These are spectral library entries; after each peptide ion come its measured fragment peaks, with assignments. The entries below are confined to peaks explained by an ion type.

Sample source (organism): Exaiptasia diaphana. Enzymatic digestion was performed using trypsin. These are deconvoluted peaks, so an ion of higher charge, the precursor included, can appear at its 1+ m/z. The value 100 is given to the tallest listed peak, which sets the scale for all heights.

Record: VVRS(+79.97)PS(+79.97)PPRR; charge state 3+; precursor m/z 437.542
171.149 7 a2
175.119 10 y1
424.267 57 b4-H3PO4
428.273 6 y3
507.751 4 y8-H3PO4²⁺
522.243 23 b4
525.326 60 y4
688.319 13 b6-H3PO4
691.400 100 y6-H3PO4
1310.614 6 prec
Probability: 99%

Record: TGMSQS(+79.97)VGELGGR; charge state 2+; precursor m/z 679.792
104.053 28 M immonium
159.077 12 b2
216.098 8 int SQ
219.080 8 int MS
289.162 26 y3
290.117 17 b3
359.138 11 b4-H2O
377.148 11 b4
402.247 29 y4
487.195 5 b5-H2O
531.293 7 y5
551.768 6 y11-H3PO4²⁺
588.310 100 y6
687.380 42 y7
756.399 48 y8-H3PO4
854.375 27 y8
884.460 39 y9-H3PO4
965.403 6 y9-NH3
971.491 60 y10-H3PO4
1069.466 44 y10
1358.570 38 prec
Probability: 99%